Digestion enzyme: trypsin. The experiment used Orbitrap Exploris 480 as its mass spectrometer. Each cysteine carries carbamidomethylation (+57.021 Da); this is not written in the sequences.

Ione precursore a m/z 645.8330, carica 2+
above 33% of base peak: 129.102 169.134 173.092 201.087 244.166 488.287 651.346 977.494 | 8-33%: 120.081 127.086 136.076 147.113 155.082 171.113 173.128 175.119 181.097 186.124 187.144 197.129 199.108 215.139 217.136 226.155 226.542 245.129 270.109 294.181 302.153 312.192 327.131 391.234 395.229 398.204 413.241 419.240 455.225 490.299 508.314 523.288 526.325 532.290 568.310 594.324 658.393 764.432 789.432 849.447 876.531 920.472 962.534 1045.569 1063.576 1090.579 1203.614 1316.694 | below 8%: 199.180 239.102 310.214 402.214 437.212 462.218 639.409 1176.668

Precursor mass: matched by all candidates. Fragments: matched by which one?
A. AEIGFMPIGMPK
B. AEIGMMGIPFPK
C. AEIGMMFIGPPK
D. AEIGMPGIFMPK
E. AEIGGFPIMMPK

B, namely AEIGMMGIPFPK.

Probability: 99%
Fragment assignments:
244.166	y2
488.287	y4
201.087	b2
977.494	y9
173.092	a2
129.102	y1-H2O
789.432	y7
658.393	y6
120.081	F immonium
226.155	y2-H2O
920.472	y8
1090.579	y10
147.113	y1
302.153	internal IGM
391.234	y3